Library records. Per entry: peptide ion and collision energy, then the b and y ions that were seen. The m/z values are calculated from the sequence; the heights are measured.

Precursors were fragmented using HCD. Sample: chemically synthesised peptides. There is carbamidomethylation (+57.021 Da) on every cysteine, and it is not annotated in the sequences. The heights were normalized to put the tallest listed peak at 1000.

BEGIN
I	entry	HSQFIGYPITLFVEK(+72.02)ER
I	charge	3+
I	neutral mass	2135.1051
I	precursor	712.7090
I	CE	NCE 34
m/z | Int. | label
175.119 | 362 | y1
225.098 | 69 | b2
304.162 | 102 | y2
335.669 | 71 | b6²⁺
353.157 | 54 | b3
417.201 | 51 | b7²⁺
465.727 | 72 | b8²⁺
500.225 | 134 | b4
504.278 | 179 | y3
572.793 | 69 | b10²⁺
613.309 | 184 | b5
633.320 | 388 | y4
670.331 | 499 | b6
732.389 | 537 | y5
833.394 | 1000 | b7
879.457 | 963 | y6
992.541 | 293 | y7
1043.531 | 89 | b9
1093.589 | 680 | y8
1144.579 | 66 | b10
1206.673 | 136 | y9
1303.726 | 110 | y10
END

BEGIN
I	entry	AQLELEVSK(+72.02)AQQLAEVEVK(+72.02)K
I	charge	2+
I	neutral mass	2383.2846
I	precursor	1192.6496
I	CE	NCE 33
m/z | Int. | label
147.113 | 88 | y1
200.103 | 1000 | b2
313.187 | 522 | b3
347.229 | 804 | y2
442.230 | 528 | b4
446.297 | 392 | y3
555.314 | 201 | b5
575.340 | 521 | y4
674.408 | 377 | y5
684.356 | 340 | b6
783.425 | 109 | b7
803.451 | 355 | y6
874.488 | 403 | y7
987.572 | 295 | y8
1115.631 | 174 | y9
1243.689 | 242 | y10
1314.726 | 581 | y11
1514.842 | 203 | y12
1601.875 | 656 | y13
1700.943 | 243 | y14
1829.985 | 126 | y15
END

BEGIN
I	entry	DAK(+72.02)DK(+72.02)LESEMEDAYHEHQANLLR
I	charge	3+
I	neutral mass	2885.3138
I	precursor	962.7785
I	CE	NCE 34
m/z | Int. | label
175.119 | 387 | y1
187.071 | 109 | b2
288.203 | 238 | y2
387.187 | 1000 | b3
401.287 | 85 | y3
426.246 | 17 | y7²⁺
502.214 | 327 | b4
515.330 | 137 | y4
559.297 | 235 | y9²⁺
586.367 | 336 | y5
640.828 | 91 | y10²⁺
676.347 | 249 | y11²⁺
702.330 | 209 | b5
714.426 | 366 | y6
733.860 | 185 | y12²⁺
768.325 | 65 | b12²⁺
798.382 | 120 | y13²⁺
815.415 | 74 | b6
851.485 | 836 | y7
863.902 | 293 | y14²⁺
928.423 | 132 | y15²⁺
944.457 | 29 | b7
971.939 | 626 | y16²⁺
980.527 | 619 | y8
1036.461 | 717 | y17²⁺
1093.003 | 595 | y18²⁺
1117.586 | 734 | y9
1193.061 | 225 | y19²⁺
1250.574 | 389 | y20²⁺
1280.649 | 313 | y10
1350.632 | 18 | y21²⁺
1351.687 | 272 | y11
1466.714 | 175 | y12
1595.756 | 158 | y13
1726.797 | 78 | y14
1855.839 | 19 | y15
1942.871 | 36 | y16
END